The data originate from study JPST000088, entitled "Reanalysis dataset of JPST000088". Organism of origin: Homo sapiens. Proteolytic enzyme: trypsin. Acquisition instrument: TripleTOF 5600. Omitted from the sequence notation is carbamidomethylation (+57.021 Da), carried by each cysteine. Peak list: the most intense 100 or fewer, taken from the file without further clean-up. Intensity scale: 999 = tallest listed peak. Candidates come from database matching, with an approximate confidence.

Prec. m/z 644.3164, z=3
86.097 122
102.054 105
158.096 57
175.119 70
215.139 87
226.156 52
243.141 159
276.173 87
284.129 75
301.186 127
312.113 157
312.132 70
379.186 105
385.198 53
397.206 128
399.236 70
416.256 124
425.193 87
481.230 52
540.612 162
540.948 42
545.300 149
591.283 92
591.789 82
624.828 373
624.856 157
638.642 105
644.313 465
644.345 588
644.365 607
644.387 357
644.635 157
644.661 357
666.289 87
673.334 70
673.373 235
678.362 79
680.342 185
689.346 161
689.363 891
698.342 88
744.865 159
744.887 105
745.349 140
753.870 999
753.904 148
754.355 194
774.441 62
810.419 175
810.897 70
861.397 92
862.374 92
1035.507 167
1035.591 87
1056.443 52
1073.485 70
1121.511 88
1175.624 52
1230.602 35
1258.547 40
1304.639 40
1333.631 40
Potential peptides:
- [Gln->pyro-Glu]-QAELEEGRPQHQEQLR [almost certain, 99%]
PTMs: cyclisation to pyroglutamate on the N-terminus; Calculated monoisotopic mass: 1929.9293 Da; Mass error: -1.0 ppm; Intensity explained: 43%; Bond coverage: 9 of 15; Protein: Golgi integral membrane protein 4 (GOLIM4, O00461); Neutral mass: 1929.927 Da; Order not shown by the fragments: Q1-E3, G7-R8, P9-Q10, H11-Q12, Q14-L15
Matched peaks: immonium L/I at 86.097 | immonium E at 102.054 | y1-NH3 at 158.096 | y1 at 175.119 | a3 at 284.129 | b3 at 312.113 | y6-NH3(2+) at 397.206 | y3-NH3 at 399.236 | y3 at 416.256 | b4 at 425.193 | y13(3+) at 540.612 | y13(3+) 13C at 540.948 | y4 at 545.300 | y10(2+) at 624.828 | parent-NH3(3+) at 638.642 | parent(3+) at 644.313 | y11-H2O(2+) at 680.342 | y11(2+) at 689.346 | y12-H2O(2+) at 744.865 | y12-NH3(2+) at 745.349 | y12(2+) at 753.870 | y6 at 810.419 | y8 at 1035.507 | b10 at 1121.511